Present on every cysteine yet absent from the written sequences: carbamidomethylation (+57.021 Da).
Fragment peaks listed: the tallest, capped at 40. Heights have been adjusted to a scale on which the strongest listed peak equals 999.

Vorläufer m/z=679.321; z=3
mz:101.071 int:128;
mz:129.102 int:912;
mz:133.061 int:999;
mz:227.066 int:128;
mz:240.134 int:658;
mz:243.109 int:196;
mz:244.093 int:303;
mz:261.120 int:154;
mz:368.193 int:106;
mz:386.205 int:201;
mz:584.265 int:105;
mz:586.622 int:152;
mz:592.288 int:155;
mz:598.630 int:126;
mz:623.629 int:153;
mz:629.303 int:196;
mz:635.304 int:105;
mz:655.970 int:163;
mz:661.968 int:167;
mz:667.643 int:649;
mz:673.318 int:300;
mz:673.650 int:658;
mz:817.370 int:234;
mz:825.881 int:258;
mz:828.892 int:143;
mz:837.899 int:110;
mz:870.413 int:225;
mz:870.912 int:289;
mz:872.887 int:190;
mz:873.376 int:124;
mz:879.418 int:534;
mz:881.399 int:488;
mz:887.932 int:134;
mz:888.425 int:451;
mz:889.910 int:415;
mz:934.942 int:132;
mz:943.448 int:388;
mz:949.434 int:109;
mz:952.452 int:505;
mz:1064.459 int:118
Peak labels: y1 133.061, y2 261.120, y8 949.434, y9 1064.459, y14++ 825.881, y15++ 889.910, b3 386.205, b14++ 837.899, b15++ 888.425, b16++ 952.452, y2-H2O 243.109, y2-NH3 244.093, y14-NH3++ 817.370, y15-NH3++ 881.399, b2-H2O 240.134, b3-H2O 368.193, b5-H2O 584.265, b14-H2O++ 828.892, b15-H2O++ 879.418, b16-H2O++ 943.448, precursor-H2O+++ 673.318, precursor-NH3+++ 673.650, immonium Q 101.071
Suggested sequence: EKQTDEIKDTRNESTQN
Conf.: 90%
Chemical formula: C80H134N26O36 | Calculated monoisotopic mass: 2034.9454 Da | Intensity explained: 65% | Organism: Homo sapiens | Neutral mass: 2034.941 Da

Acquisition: The biological source of the sample is Homo sapiens. Acquired with HCD fragmentation.